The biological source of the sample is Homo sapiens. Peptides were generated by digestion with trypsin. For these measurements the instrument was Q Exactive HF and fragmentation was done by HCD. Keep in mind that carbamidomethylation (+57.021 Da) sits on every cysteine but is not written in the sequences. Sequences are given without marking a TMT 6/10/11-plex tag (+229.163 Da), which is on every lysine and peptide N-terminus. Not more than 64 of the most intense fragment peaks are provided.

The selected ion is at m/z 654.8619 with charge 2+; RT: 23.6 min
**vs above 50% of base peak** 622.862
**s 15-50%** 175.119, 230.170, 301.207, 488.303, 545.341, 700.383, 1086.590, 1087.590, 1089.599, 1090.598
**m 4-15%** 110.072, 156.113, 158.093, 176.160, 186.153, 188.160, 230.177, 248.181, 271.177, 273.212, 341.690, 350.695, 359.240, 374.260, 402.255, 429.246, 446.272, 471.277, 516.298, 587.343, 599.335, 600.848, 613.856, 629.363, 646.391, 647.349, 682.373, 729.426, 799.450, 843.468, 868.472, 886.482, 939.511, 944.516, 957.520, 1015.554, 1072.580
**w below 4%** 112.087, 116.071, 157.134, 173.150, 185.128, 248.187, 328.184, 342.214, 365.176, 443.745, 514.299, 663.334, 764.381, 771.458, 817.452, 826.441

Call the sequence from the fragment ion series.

Taking the precursor at m/z 654.8619 with its charge of 2+, we get a neutral mass of 1307.709 Da.

The y series goes from the C-terminus, and its starting value is water plus a proton (19.018):
y1 175.119: +156.101 = R
y3 359.240: +184.121 = perhaps A + L/I (order unknown)
y4 446.272: +87.032 = S
y5 545.341: +99.069 = V
y6 646.391: +101.050 = T
The gap from the last y ion to the whole peptide (MH+) is 662.33, which corresponds to a gap, not read here

b-ion ladder, read starting at the N-terminus, from a single proton (1.007):
b1 301.207: +300.200 = A with the terminal +229.16
b2 402.255: +101.048 = T
b3 516.298: +114.043 = N
b4 663.334: +147.036 = M(+15.99)
b5 764.381: +101.047 = T

From these steps alone: ATNM(+15.99)TVS[gap 184.121]R.

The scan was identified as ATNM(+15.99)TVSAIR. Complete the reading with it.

184.121 = AI (calculated 184.121)
The peptide's calculated mass is 1307.707 Da.

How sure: very high
Fragment annotation:
| m/z | ion |
|---|---|
| 175.119 | y1 |
| 359.240 | y3 |
| 446.272 | y4 |
| 545.341 | y5 |
| 646.391 | y6 |
| 301.207 | b1 |
| 402.255 | b2 |
| 516.298 | b3 |
| 663.334 | b4 |
| 764.381 | b5 |
| 158.093 | y1-NH3 |
| 271.177 | y2-NH3 |
| 342.214 | y3-NH3 |
| 429.246 | y4-NH3 |
| 629.363 | y6-NH3 |
| 729.426 | y7-CH4SO |
| 843.468 | y8-CH4SO |
| 944.516 | y9-CH4SO |
| 599.335 | b4-CH4SO |
| 700.383 | b5-CH4SO |
| 799.450 | b6-CH4SO |
| 886.482 | b7-CH4SO |
| 957.520 | b8-CH4SO |
| 273.212 | a1 |
| 374.260 | a2 |
| 488.303 | a3 |
| 622.862 | prec-CH4SO(2+) |
| 112.087 | R-NH3 immonium |
| 230.170 | cleaved tag |